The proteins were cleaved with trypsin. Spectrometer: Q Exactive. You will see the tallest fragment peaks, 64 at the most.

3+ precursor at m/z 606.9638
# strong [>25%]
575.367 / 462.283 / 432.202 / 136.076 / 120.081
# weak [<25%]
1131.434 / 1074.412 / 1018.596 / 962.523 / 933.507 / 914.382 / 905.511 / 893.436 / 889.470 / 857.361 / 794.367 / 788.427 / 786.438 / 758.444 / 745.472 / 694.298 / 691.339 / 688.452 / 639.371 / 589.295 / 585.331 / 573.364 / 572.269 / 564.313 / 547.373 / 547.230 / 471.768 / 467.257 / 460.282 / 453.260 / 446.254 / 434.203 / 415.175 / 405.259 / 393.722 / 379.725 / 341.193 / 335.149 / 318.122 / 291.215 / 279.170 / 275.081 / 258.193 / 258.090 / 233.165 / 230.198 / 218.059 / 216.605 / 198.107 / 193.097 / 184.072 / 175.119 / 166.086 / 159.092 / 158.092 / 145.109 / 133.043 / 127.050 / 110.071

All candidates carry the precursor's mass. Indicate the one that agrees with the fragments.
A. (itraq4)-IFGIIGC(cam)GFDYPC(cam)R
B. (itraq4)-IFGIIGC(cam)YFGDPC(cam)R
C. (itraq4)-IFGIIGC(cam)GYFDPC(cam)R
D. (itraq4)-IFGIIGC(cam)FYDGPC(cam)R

C - (itraq4)-IFGIIGC(cam)GYFDPC(cam)R.

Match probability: 0.99
Peak identities: 175.12: y1, 335.15: y2, 432.20: y3, 216.61: y3++, 547.23: y4, 694.30: y5, 857.36: y6, 914.38: y7, 1074.41: y8, 1131.43: y9, 258.19: b1, 405.26: b2, 462.28: b3, 575.37: b4, 688.45: b5, 745.47: b6, 905.51: b7, 962.52: b8, 158.09: y1-NH3, 318.12: y2-NH3, 415.18: y3-NH3, 230.20: a1, 547.37: a4, 218.06: internal-GC(cam), 258.09: internal-PC(cam), 275.08: internal-GC(cam)G, 120.08: imm F, 133.04: imm C(cam), 136.08: imm Y, 145.11: whole tag